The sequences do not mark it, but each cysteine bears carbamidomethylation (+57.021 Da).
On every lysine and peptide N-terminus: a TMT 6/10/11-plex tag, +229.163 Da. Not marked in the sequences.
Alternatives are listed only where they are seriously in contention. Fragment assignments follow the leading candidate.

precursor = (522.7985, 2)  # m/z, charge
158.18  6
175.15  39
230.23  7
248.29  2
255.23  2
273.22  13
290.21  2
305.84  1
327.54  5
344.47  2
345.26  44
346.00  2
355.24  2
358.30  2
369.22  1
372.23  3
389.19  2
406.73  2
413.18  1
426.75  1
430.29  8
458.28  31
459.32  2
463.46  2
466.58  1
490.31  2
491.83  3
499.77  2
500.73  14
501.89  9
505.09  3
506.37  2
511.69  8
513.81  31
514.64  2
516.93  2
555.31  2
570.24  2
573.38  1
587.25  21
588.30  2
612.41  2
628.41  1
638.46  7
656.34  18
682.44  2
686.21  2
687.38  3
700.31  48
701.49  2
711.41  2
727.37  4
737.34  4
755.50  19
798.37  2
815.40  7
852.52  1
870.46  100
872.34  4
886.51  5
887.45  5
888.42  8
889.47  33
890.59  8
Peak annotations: 158.18 = y1-NH3, 175.15 = y1, 273.22 = y2-NH3, 290.21 = y2, 345.26 = b1, 372.23 = y3-NH3, 430.29 = a2, 458.28 = b2, 459.32 = b2 iso1, 513.81 = parent-H2O²⁺, 587.25 = y5, 588.30 = y5 iso1, 638.46 = b4-H2O, 656.34 = b4, 700.31 = y6, 701.49 = y6 iso1, 737.34 = b5-H2O, 755.50 = b5, 870.46 = b6
Best match: DLPTVDR
Certainty: 99%
Modifications: only the fixed ones
Calculated mass: 1043.5814 Da
Precursor error: +1.0 ppm
Bonds covered: 5 of 6
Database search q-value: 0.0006
Protein match: urocanate hydratase (PAPYR_5116, A0ABQ8UQS3)
Residues: 291-297
Organism: Paratrimastix pyriformis
Neutral mass: 1043.582 Da

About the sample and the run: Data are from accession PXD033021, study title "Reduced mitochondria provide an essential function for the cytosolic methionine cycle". Sample origin: Paratrimastix pyriformis. Conditions of this sample: material: cells; tmt channels: differential centrifugation subcellular fractions (LOPIT). Digestion protease: trypsin. The spectra come from Orbitrap Fusion, and fragmentation was by CID. Fragments were measured at unit resolution, so match them within 0.5 m/z.